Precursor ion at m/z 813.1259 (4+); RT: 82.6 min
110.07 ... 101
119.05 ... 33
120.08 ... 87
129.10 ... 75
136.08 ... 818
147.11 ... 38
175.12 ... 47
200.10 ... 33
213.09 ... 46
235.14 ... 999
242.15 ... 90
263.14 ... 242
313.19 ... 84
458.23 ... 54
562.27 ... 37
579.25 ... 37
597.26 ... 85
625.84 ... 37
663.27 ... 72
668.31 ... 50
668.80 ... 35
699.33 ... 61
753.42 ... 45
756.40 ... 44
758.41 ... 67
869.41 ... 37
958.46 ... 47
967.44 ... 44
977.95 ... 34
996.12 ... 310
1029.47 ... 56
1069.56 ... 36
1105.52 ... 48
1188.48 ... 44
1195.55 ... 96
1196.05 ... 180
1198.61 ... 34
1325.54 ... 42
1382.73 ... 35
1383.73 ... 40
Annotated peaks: 110.07 (imm. H) | 136.08 (imm. Y) | 175.12 (y1+) | 200.10 (int QA) | 235.14 (a2+) | 263.14 (b2+) | 663.27 (y11++) | 699.33 (y6+) | 996.12 (y28+++) | 1188.48 (y10+) | 1195.55 (y22++) | 1196.05 (y22++ isotope) | 1325.54 (y11+)
Top candidate: YVSGDVTHPQAGAEDALIVHC(+57.02)VDDSGHWGR selected as M+1
Match confidence: 60%

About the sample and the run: The sample analysed here came from Homo sapiens. Experimental condition: method: strong cation exchange fractionation; extract: strong cation exchange peptide fraction; fraction: SCX fraction X. Cleavage enzyme: trypsin. The data were collected using HCD fragmentation.